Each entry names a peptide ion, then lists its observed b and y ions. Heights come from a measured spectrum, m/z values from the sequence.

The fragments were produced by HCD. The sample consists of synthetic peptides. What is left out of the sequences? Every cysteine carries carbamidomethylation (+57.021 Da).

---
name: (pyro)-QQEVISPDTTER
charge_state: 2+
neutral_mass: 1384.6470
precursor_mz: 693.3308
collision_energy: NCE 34
peak_mz: [175.119,240.098,304.162,359.672,369.140,403.188,468.209,506.257,581.293,621.284,668.325,718.337,805.369,918.453,1017.521,1146.564]
abundance: [120,599,10,30,999,10,280,240,20,70,10,450,969,589,60,20]
label: ["y1","b2","y2","y6^2","b3","y7^2","b4","y4","b5","y5","b6","y6","y7","y8","y9","y10"]

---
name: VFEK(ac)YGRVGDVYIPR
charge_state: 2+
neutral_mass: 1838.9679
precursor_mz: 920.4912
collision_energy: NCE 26
peak_mz: [175.119,272.172,385.256,597.301,646.835,647.388,732.902,819.436,918.504,1193.595,1292.663,1455.727,1568.811,1665.864]
abundance: [20,160,30,20,40,999,290,40,30,939,30,60,170,30]
label: ["y1","y2","y3","b10^2","b11^2","y5","y12^2","y7","y8","b10","b11","b12","b13","b14"]

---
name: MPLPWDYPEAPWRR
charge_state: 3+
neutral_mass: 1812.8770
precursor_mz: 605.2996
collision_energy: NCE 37
peak_mz: [175.119,229.101,307.680,342.185,343.198,456.246,537.778,595.291,614.352,685.389,688.331,736.857,793.399,814.432,841.926,911.485,1074.548,1189.575]
abundance: [210,120,30,390,240,170,999,200,60,90,280,699,80,20,60,90,50,20]
label: ["y1","b2","y4^2","b3","y5^2","y7^2","y8^2","y9^2","y4","y5","y10^2","y11^2","y12^2","y6","y13^2","y7","y8","y9"]